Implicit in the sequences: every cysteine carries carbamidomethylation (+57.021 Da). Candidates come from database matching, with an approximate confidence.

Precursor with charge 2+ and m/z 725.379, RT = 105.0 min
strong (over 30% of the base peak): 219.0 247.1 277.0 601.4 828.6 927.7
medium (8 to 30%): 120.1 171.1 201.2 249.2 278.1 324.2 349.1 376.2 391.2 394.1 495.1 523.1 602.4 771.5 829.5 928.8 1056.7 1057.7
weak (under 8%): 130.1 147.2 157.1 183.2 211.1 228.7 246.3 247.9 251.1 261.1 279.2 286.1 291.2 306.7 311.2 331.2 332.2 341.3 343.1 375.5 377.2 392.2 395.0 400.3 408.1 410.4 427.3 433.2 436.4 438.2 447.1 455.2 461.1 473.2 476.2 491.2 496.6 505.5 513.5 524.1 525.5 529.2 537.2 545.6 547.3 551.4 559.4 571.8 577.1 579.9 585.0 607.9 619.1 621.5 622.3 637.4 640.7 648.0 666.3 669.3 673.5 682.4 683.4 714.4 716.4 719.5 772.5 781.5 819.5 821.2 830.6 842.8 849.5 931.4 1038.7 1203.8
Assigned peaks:
- 120.1: F immonium
- 130.1: y1-NH3
- 147.2: y1
- 219.0: a2
- 247.1: b2
- 261.1: y2-NH3
- 376.2: b3-H2O
- 377.2: b3-H2O iso1
- 391.2: y3
- 392.2: y3 iso1
- 394.1: b3
- 395.0: b3 iso1
- 495.1: a4
- 523.1: b4
- 524.1: b4 iso1
- 601.4: y5
- 602.4: y5 iso1
- 622.3: b5
- 714.4: y6
- 771.5: y7
- 772.5: y7 iso1
- 828.6: y8
- 829.5: y8 iso1
- 849.5: b8
- 927.7: y9
- 928.8: y9 iso1
- 1038.7: y10-H2O
- 1056.7: y10
- 1057.7: y10 iso1
- 1203.8: y11
Ranking:
1. DMFEVGGIPLLMK (confidence 99%)
Formula: C66H108N14O18S2 | Theoretical neutral mass: 1448.7407 Da | From protein: Dihydroxy-acid dehydratase (ilvD, A0A1P8QVI2) | Position in protein: 323-335 | Species: Methylorubrum extorquens

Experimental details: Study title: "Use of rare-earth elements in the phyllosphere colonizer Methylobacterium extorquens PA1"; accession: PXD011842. The sample originates from Methylorubrum extorquens PA1. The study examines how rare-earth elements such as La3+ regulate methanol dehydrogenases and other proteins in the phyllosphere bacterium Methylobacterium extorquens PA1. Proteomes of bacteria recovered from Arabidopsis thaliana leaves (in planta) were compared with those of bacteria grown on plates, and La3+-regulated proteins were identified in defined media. Sample conditions: strain: PA1; material: bacterial cells. Proteins were cut into peptides with trypsin. Precursors were fragmented using HCD; instrument: Orbitrap Fusion. MS2 resolution: low (0.5 m/z tolerance).